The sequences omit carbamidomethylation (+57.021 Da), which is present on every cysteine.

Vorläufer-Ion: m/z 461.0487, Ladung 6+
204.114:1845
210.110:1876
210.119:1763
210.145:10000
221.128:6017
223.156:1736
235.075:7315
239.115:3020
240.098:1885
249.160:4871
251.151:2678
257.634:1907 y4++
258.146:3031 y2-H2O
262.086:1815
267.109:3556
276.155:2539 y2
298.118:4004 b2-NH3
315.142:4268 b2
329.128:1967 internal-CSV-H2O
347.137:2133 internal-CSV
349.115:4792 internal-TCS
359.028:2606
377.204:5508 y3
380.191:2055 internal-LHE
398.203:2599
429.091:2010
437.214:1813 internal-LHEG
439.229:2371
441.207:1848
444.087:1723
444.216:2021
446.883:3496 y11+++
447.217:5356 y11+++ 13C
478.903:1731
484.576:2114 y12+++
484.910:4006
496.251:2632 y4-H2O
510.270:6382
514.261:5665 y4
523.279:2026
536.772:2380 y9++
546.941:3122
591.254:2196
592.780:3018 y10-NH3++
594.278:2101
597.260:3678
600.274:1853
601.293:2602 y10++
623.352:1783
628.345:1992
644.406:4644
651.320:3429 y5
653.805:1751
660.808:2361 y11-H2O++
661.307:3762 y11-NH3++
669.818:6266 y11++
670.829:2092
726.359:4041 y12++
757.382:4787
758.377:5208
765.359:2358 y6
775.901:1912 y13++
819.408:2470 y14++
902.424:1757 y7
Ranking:
- WQQGN[Deamidated]TFTCSVLHEGLHNHHTEK (prob. 0.65)
- WQQ[Deamidated]GNTFTCSVLHEGLHNHHTEK (prob. 0.35)

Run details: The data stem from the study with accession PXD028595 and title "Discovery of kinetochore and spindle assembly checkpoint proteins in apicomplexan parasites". This one is from Plasmodium berghei anka. Conditions of this sample: strain: ANKA; extract: immunoprecipitation (on-bead digest). Measurements were performed with Q Exactive HF as the instrument.